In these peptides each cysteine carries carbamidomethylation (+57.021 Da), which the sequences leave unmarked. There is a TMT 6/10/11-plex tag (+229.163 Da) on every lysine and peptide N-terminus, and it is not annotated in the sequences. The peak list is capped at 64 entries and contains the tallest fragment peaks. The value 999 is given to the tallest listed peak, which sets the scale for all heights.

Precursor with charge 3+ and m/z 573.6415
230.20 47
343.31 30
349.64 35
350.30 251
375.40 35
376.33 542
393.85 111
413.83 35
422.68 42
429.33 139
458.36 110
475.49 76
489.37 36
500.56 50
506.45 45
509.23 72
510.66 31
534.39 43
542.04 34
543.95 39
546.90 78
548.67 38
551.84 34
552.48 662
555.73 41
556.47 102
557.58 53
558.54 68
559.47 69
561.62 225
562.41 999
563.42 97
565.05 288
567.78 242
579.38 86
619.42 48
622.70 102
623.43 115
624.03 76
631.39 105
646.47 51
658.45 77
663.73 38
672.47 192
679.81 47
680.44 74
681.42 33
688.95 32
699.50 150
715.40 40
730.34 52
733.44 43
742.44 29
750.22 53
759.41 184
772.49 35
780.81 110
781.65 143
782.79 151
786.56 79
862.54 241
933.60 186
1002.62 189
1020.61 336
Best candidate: LDTSSEASHWK, 99%
Chemical formula: C70[13C]8H121N17[15N]2O24
Taxon: Homo sapiens
Measured neutral mass: 1717.903 Da
Stretches of unproven order: none
Ion assignments: 562.41 y2+, 376.33 y1+, 1020.61 b8+, 350.30 y3++, 567.78 p-H2O+++, 862.54 b6+, 672.47 b10++, 933.60 b7+, 699.50 y3+, 429.33 y5++, 393.85 y4++, 458.36 b2+, 631.39 y9++, 563.42 y2+ isotope, 579.38 b9++, 786.56 y4+, 559.47 b3+, 646.47 b4+, 733.44 b5+, 688.95 y10++, 343.31 b1+

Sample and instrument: The origin of the sample is Homo sapiens. Recorded for this sample: run type: fraction series; strain: Jurkat; material: cells; health: T-cell acute lymphoblastic leukemia cell line; time: 4 hours; tmt channels: vehicle (DMSO) x3, ALV1 1 µM, ALV2 1 µM; fraction: 18. Protein cleavage by trypsin. Which instrument and fragmentation? Orbitrap Fusion Lumos and CID. MS2 resolution: low (0.5 m/z tolerance).